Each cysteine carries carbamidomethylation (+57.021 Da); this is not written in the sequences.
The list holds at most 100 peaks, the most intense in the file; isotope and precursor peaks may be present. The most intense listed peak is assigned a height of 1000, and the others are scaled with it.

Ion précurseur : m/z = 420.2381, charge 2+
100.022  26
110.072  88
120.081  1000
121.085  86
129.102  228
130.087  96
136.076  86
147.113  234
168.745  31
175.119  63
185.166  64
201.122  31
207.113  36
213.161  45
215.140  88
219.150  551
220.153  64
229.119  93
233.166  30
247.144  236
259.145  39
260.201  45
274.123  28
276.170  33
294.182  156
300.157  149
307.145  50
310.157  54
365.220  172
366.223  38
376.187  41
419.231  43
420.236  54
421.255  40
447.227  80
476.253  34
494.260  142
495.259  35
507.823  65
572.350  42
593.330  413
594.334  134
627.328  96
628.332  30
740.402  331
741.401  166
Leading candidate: VFVEAFK
Confidence: 99%
Monoisotopic mass: 838.4589 Da; Error: +3.3 ppm; Share of listed intensity explained: 81%; Backbone bonds with an ion: 6 of 6; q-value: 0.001
Ions assigned: imm(F) = 120.081 | a2 = 219.150 | y5 = 593.330 | y6 = 740.402 | b2 = 247.144 | y1 = 147.113 | y1-H2O = 129.102 | y3 = 365.220 | y6+i = 741.401 | y2 = 294.182 | int. VEA = 300.157 | y4 = 494.260 | y5+i = 594.334 | y1-NH3 = 130.087 | int. VE = 229.119 | imm(F)+i = 121.085 | int. FVEA = 447.227 | a2+i = 220.153 | precursor(2+) = 420.236 | int. FVE = 376.187 | y3+i = 366.223 | y4+i = 495.259 | y4-H2O = 476.253 | y2-H2O = 276.170 | int. VE-CO = 201.122

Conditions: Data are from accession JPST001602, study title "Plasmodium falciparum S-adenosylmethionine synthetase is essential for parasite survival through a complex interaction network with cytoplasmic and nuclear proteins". The sample was digested using trypsin. The experiment used HCD for fragmentation.